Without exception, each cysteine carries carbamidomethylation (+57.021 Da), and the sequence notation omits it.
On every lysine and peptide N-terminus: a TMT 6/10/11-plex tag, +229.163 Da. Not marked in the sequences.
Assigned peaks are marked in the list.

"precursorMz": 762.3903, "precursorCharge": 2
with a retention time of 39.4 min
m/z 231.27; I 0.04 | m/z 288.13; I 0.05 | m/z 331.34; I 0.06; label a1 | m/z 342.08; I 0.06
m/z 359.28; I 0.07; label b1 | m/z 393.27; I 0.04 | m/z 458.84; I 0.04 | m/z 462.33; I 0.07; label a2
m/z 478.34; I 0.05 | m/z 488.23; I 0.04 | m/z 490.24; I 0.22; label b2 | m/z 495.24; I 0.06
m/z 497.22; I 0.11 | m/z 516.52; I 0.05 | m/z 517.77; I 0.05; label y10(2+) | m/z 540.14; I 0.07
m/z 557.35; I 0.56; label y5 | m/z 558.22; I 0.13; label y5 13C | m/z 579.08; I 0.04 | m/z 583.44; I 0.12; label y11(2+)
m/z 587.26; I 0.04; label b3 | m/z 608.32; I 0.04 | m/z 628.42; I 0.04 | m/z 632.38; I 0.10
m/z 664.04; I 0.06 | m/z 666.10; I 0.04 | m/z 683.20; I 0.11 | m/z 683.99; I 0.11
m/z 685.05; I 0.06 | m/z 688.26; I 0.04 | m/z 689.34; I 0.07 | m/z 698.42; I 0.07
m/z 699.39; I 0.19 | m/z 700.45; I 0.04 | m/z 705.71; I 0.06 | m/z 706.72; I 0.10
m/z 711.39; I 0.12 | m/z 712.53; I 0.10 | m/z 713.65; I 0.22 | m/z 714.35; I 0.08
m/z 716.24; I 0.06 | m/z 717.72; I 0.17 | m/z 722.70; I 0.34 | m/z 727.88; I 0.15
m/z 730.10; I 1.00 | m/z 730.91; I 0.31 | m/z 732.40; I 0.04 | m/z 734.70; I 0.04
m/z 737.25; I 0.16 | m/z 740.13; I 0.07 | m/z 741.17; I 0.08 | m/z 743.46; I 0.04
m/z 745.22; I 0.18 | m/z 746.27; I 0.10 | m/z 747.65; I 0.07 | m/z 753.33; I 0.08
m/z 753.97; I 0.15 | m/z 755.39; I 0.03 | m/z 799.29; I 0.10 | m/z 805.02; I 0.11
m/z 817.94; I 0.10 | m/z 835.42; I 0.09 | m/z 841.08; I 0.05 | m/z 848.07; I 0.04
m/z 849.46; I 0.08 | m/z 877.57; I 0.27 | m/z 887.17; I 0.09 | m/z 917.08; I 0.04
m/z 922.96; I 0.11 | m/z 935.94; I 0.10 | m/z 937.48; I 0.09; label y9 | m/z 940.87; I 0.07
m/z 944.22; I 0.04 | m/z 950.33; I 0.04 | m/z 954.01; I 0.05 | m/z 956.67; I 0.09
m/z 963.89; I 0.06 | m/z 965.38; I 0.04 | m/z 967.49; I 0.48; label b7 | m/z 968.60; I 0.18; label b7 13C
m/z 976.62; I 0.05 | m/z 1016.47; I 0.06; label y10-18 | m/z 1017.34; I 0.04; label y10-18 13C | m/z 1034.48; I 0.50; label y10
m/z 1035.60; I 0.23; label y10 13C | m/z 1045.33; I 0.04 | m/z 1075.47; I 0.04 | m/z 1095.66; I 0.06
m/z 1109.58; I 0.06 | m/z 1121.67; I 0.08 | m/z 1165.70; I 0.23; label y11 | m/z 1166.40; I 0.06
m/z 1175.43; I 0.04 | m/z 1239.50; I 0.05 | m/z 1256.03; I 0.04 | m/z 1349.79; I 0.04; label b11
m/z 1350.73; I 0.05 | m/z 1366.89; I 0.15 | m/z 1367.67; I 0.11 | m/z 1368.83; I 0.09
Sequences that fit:
* EMPPGPEPPTSR	secure
Calculated monoisotopic mass: 1522.7653 Da | Mass error: +0.5 ppm | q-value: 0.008 | Organism: Homo sapiens

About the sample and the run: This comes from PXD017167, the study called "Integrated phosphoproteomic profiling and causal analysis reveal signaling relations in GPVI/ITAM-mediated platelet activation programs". Organism: Homo sapiens. Sample conditions: material: washed platelets; clinical group: healthy; extract: phosphotyrosine immunoaffinity enriched peptides. Digested with trypsin. Precursors were fragmented using CID; instrument: Orbitrap Fusion ETD. The fragment scans are low resolution (about ±0.5 m/z).